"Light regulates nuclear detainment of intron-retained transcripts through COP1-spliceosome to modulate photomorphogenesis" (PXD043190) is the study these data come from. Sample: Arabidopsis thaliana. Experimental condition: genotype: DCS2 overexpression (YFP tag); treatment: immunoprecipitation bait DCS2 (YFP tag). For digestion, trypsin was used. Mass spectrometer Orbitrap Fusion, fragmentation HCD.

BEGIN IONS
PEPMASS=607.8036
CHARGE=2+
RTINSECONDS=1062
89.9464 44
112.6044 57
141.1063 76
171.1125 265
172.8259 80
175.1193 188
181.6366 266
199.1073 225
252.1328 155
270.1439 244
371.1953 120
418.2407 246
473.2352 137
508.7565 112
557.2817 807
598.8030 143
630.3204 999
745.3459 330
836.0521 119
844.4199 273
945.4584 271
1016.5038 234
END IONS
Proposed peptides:
- TPATVDPDKDR | confident, 99%
Share of listed intensity explained: 88%
Observed mass: 1213.593 Da
Stretches of unproven order: P7-D8, K9-D10
Fragment assignments:
175.1193 y1
418.2407 y3
630.3204 y5
745.3459 y6
844.4199 y7
945.4584 y8
473.2352 y8^2+
1016.5038 y9
508.7565 y9^2+
557.2817 y10^2+
199.1073 b2
270.1439 b3
371.1953 b4
252.1328 b3-18
171.1125 a2
598.8030 parent-18^2+